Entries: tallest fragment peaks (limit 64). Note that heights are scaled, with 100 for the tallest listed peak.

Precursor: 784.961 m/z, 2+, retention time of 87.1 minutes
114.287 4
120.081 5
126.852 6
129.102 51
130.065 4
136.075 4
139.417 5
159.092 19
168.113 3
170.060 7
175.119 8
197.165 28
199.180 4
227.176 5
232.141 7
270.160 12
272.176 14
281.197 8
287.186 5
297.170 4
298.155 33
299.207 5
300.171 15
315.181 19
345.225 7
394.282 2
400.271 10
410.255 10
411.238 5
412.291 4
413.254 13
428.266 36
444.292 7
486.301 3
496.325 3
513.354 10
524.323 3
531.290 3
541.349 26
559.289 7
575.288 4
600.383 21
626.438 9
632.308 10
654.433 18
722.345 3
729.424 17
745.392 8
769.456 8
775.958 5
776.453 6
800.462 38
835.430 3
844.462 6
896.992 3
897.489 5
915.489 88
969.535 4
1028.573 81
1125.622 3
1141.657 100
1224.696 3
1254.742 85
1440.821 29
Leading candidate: KWILIDAEGVVLGR
Match confidence: 99%
Explained intensity: 79%; Backbone bonds with an ion: 12 of 13; From protein: Large ribosomal subunit protein uL13 (rplM, A1B6A9); Organism: Paracoccus denitrificans; Precursor neutral mass: 1567.907 Da; Residues the ladder does not order: G9-V10
Peaks accounted for:
114.287 4 none
120.081 5 none
126.852 6 none
129.102 51 none
130.065 4 none
136.075 4 none
139.417 5 none
159.092 19 imm. W
168.113 3 none
170.060 7 none
175.119 8 y(1)
197.165 28 none
199.180 4 internal IL-CO
227.176 5 internal IL
232.141 7 y(2)
270.160 12 none
272.176 14 internal WI-CO
281.197 8 none
287.186 5 a(2)
297.170 4 b(2)-H2O
298.155 33 b(2)-NH3
299.207 5 none
300.171 15 internal WI
315.181 19 b(2)
345.225 7 y(3)
394.282 2 none
400.271 10 a(3)
410.255 10 b(3)-H2O
411.238 5 b(3)-NH3
412.291 4 none
413.254 13 internal WIL
428.266 36 b(3)
444.292 7 y(4)
486.301 3 none
496.325 3 none
513.354 10 a(4)
524.323 3 b(4)-NH3
531.290 3 none
541.349 26 b(4)
559.289 7 none
575.288 4 none
600.383 21 y(6)
626.438 9 a(5)
632.308 10 none
654.433 18 b(5)
722.345 3 none
729.424 17 y(7)
745.392 8 none
769.456 8 b(6)
775.958 5 parent-H2O++
776.453 6 parent-NH3++
800.462 38 y(8)
835.430 3 none
844.462 6 none
896.992 3 none
897.489 5 none
915.489 88 y(9)
969.535 4 b(8)
1028.573 81 y(10)
1125.622 3 b(10)
1141.657 100 y(11)
1224.696 3 b(11)
1254.742 85 y(12)
1440.821 29 y(13)
Probable co-eluting peptide: AGAPYVPPGEGGLNLLVIGGSQGAR/3 at m/z 784.09, with b(6) 559.289, y(6) 575.288, y(7) 632.308, y(8) 745.392, y(9) 844.462

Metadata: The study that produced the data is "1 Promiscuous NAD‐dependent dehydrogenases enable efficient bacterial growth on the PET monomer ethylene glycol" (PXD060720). The sample is from Paracoccus denitrificans SD1. The study asks which enzymes let Paracoccus denitrificans grow on the PET monomer ethylene glycol. Label-free whole-cell proteomics compared cells grown on ethylene glycol with cells grown on glyoxylate, and also profiled laboratory-evolved strains grown on ethylene glycol. Recorded for this sample: material: cells. The digest was prepared with trypsin. Acquisition: HCD on Orbitrap Exploris 480.